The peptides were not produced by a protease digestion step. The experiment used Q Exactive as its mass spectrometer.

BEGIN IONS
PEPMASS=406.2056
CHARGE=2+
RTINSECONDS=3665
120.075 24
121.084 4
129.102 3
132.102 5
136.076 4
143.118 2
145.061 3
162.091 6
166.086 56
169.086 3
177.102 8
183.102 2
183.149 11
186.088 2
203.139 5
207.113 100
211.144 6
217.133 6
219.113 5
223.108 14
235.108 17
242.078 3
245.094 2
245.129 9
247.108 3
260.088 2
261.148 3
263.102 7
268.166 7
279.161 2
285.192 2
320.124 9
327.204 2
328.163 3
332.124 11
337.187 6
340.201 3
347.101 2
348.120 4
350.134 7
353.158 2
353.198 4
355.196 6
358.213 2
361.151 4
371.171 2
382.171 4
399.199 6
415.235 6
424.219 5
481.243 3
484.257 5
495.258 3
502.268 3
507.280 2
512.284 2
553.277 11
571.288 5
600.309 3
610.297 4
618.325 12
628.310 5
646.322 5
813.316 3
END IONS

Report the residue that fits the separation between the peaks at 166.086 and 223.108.
The residue matching the gap of 57.022 is glycine (G), residue mass 57.021.

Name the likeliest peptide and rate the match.
FPIGSSGF
Certainty: 99%
Alternative assignments: none

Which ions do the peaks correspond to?
y1 at 166.086; y2 at 223.108; b2 at 245.129; b3 at 358.213; b4 at 415.235; b5 at 502.268; b7 at 646.322; b3-H2O at 340.201; b5-H2O at 484.257; b6-H2O at 571.288; b7-H2O at 628.310; a2 at 217.133; a7 at 618.325; internal-PIG at 268.166; internal-PIGS at 355.196